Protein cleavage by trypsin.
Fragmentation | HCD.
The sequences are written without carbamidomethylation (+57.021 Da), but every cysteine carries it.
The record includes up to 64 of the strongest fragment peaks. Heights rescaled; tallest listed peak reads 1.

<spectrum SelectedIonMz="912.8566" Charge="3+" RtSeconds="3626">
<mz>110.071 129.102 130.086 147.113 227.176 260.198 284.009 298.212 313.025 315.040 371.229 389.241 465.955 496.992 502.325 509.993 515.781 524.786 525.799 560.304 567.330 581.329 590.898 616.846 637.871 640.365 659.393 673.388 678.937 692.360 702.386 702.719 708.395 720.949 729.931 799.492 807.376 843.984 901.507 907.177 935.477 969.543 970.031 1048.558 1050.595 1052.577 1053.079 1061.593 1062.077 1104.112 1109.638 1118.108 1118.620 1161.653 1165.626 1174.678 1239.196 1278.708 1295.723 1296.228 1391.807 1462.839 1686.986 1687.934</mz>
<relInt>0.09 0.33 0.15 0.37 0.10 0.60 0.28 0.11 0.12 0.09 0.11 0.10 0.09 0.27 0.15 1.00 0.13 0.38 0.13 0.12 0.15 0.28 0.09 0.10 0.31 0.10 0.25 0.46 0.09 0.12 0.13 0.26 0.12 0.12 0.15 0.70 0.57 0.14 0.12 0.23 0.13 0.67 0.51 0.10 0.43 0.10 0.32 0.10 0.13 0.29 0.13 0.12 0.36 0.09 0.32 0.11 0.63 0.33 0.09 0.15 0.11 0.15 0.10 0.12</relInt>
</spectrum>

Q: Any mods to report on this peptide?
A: No, none.

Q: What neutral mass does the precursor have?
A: Computed: 2735.548 Da. Method: (m/z − 1.00728) × 3.

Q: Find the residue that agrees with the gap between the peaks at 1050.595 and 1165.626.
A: The match is aspartate (D): gap 115.031, residue mass 115.027.

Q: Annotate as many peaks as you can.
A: y(1) = 147.113, y(2) = 260.198, y(3) = 389.241, y(4) = 502.325, y(7) = 799.492, y(9) = 1050.595, y(9) 2+ = 525.799, y(10) = 1165.626, y(11) = 1278.708, y(12) = 1391.807, y(13) = 1462.839, b(5) = 692.360, b(6) = 807.376, b(7) = 935.477, b(8) = 1048.558, b(8) 2+ = 524.786, b(9) = 1161.653, b(9) 2+ = 581.329, b(10) 2+ = 637.871, b(11) 2+ = 673.388, b(12) 2+ = 729.931, b(14) = 1686.986, b(14) 2+ = 843.984, b(16) 2+ = 969.543, b(18) 2+ = 1061.593, b(19) 2+ = 1118.108, b(20) 2+ = 1174.678, b(21) 2+ = 1239.196, b(22) 2+ = 1295.723, y(1)-H2O = 129.102, y(1)-NH3 = 130.086, y(3)-H2O = 371.229, b(8)-H2O 2+ = 515.781, b(18)-H2O 2+ = 1052.577, b(18)-NH3 2+ = 1053.079, parent-NH3 3+ = 907.177, int(II) = 227.176, int(ILA) = 298.212, imm H = 110.071, b(22) 2+ M+1 = 1296.228

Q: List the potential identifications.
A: LRQYMDKIILAILDHNPSILEIK
Match confidence: secure

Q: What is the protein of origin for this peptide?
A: Rab11 family-interacting protein 4 (RAB11FIP4, Q86YS3), residues 614 to 636.

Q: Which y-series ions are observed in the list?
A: y1, y2, y3, y4, y7, y9, y10, y11, y12 and y13.